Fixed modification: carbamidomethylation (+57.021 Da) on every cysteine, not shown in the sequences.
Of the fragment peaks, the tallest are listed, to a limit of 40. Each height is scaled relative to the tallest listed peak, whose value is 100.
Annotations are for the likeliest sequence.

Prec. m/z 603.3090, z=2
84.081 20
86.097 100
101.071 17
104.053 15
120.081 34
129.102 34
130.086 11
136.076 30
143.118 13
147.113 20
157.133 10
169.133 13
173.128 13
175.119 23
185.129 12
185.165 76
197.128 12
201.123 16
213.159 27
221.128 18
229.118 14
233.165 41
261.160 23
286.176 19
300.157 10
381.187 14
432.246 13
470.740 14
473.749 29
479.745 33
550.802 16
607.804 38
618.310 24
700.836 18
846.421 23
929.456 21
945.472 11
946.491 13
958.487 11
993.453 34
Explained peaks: 84.081 imm K-NH3, 86.097 imm L/I, 104.053 imm M, 129.102 y1-H2O, 130.086 y1-NH3, 147.113 y1, 185.165 a2, 213.159 b2, 300.157 internal-DLA, 432.246 y4, 618.310 y6, 846.421 y8, 929.456 y9-CH4SO, 993.453 y9
Best hit: VIM[+15.9949]DLADGEVK [99%]
Modifications: oxidation on M3; Error: +2.1 ppm; Share of listed intensity explained: 46%; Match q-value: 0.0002; Residues whose order the peaks leave open: V1-I2, D4-L5, A6-D7, G8-V10

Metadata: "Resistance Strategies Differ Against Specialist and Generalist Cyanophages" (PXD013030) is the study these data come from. Conditions of this sample: organism: Synechococcus; treatment: uninfected. Cleavage enzyme: trypsin. Instrument = Q Exactive; fragmentation = HCD.